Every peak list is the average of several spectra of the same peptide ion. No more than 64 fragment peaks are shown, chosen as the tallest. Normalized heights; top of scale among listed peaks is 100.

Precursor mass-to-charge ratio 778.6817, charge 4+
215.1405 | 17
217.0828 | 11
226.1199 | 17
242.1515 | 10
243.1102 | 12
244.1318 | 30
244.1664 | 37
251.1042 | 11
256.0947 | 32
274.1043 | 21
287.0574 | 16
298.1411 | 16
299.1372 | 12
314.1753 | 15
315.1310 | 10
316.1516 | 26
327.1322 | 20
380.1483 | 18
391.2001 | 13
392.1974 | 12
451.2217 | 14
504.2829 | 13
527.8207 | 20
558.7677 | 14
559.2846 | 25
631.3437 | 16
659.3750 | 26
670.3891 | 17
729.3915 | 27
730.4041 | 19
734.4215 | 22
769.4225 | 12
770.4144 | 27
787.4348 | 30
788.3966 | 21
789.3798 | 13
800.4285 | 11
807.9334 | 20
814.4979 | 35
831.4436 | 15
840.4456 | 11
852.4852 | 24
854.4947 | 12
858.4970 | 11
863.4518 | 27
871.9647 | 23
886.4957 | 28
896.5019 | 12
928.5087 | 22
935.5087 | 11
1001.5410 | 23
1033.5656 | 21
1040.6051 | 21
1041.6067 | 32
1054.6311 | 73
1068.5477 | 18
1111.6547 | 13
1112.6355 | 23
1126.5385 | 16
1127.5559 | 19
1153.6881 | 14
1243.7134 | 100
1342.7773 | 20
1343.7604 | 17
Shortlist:
1) GDTAGTGGKPATLSTGAVVKVPLFVQNGEVIK [90%]
PTMs: none | Chemical formula: C138H231N37O44 | Calculated monoisotopic mass: 3110.6976 Da | Order not fixed by the main ion series: G1-T3, A4-L13, S14-K20, P22-L23, N27-K32
Fragment annotation: 256.09: b3-H2O+, 274.10: b3+, 327.13: b4-H2O+, 659.38: y6+, 769.42: y7-H2O+, 770.41: y7-NH3+, 787.43: y7+, 886.50: y8+, 1033.57: y9+, 1040.61: y20-H2O++, 1127.56: b13+, 1243.71: y11+, 1342.78: y12+, 1343.76: y12+ isotope

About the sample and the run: Origin (species): Escherichia coli. Acquired with HCD fragmentation.